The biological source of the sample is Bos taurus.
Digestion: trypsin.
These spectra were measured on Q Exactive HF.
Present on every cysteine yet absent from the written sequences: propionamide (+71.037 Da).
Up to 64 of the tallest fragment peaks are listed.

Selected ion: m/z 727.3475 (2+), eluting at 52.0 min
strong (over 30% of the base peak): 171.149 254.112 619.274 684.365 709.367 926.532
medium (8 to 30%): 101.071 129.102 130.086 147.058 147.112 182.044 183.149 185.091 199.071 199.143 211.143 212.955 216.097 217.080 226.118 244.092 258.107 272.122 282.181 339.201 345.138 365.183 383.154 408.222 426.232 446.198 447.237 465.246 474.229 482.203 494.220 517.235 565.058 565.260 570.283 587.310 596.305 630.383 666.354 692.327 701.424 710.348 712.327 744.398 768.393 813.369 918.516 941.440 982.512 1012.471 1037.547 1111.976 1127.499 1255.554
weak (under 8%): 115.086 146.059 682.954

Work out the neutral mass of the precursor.
1452.680 Da = 2 × (m/z − 1.00728).

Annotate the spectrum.
m/z 147.112: y1 +K
m/z 365.183: y2 +W[Dioxidation]
m/z 494.220: y3 +E
m/z 565.260: y4 +A
m/z 712.327: y5 +F
m/z 813.369: y6 +T
m/z 941.440: y7 +Q
m/z 1012.471: y8 +A
m/z 1127.499: y9 +D
m/z 1255.554: y10 +Q
m/z 199.143: b2 +VV
m/z 129.102: y1-H2O
m/z 130.086: y1-NH3
m/z 619.274: y10-H2O++
m/z 171.149: a2
m/z 101.071: imm Q

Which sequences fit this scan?
VVQDAQTFAEW[Dioxidation]K (very likely, 90%)

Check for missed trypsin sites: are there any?
No site was missed.

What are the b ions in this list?
b2.

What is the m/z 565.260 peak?
At m/z 565.260: y4, corresponding to the last 4 residues (AEWK), charge 1+.

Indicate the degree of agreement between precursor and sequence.
Calc. m/z 727.3515, error -5.5 ppm.